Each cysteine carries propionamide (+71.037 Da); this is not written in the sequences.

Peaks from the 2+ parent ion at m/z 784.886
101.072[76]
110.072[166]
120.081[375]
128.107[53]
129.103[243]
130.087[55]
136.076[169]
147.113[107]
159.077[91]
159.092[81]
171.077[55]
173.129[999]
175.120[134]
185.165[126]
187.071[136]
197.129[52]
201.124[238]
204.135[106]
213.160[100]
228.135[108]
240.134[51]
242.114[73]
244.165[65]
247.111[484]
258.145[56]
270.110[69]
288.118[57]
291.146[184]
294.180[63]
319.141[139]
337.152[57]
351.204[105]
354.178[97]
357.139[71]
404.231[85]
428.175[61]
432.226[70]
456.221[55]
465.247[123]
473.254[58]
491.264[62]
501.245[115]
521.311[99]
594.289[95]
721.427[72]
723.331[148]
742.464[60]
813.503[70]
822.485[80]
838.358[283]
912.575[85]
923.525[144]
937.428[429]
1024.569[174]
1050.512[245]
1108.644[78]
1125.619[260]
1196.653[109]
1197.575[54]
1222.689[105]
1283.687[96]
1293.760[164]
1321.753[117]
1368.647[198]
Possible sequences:
* SIGGGFIVDEENFGK (confidence 0.75)
* SLGGGFIVDEENFGK (confidence 0.25)
Observed mass: 1567.757 Da
Peak annotations (best match):
  120.081 Imm-F
  129.103 y1-H2O
  130.087 y1-NH3
  147.113 y1
  173.129 a2
  185.165 int(IV-CO)
  201.124 b2
  204.135 y2
  213.160 int(IV)
  228.135 int(IGG)
  240.134 b3-H2O
  258.145 b3
  319.141 int(NFG)
  351.204 y3
  354.178 b5-H2O
  465.247 y4
  501.245 b6-H2O
  594.289 y5
  723.331 y6
  838.358 y7
  937.428 y8
  1050.512 y9
  1197.575 y10
  1368.647 y13

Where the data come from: Digestion was done with trypsin. Spectra from Q Exactive.